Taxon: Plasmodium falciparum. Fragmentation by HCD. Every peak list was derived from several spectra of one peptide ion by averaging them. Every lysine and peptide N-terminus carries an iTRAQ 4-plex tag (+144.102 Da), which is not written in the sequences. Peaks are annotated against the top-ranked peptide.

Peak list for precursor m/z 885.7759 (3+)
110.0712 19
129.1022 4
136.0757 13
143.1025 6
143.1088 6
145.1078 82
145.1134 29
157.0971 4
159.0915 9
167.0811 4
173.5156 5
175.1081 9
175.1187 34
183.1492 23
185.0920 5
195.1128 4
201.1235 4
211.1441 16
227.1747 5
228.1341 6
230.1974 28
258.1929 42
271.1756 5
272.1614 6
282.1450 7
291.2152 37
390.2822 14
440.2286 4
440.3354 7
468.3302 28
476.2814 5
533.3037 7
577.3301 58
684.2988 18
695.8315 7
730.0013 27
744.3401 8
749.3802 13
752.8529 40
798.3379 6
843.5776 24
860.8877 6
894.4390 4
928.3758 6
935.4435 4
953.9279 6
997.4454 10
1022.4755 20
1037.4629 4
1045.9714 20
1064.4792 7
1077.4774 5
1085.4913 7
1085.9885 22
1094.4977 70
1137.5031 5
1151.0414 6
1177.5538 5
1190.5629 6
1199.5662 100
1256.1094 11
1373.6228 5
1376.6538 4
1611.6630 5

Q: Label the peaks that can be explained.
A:
* 1199.5662 = y22^2+
* 145.1078 = tag ion
* 1094.4977 = y20^2+
* 577.3301 = y5
* 258.1929 = b1
* 752.8529 = y14^2+
* 175.1187 = y1
* 230.1974 = a1
* 468.3302 = b3
* 730.0013 = y20^3+
* 183.1492 = PL-28 internal
* 1085.9885 = y20-17^2+
* 1022.4755 = y10
* 1045.9714 = y19^2+
* 684.2988 = PPSWTD internal
* 211.1441 = PL internal
* 749.3802 = y7
* 997.4454 = y18^2+
* 159.0915 = immonium W
* 744.3401 = y14-17^2+
* 282.1450 = PPS internal
* 1085.4913 = y20-18^2+
* 440.3354 = a3
* 695.8315 = y13^2+
* 1151.0414 = y21^2+
* 860.8877 = y16^2+
* 1190.5629 = y22-18^2+
* 953.9279 = y17^2+
* 1137.5031 = y11
* 476.2814 = y4
* 185.0920 = PS internal
* 271.1756 = y2-17
* 1373.6228 = y13-17
* 935.4435 = y9
* 195.1128 = PP internal
* 167.0811 = PS-18 internal
* 201.1235 = SL internal
* 1037.4629 = y19-17^2+
* 157.0971 = PS-28 internal

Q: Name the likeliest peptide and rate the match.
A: IPLPPSWTDNPRDSGEGDTTSLR
How sure: confident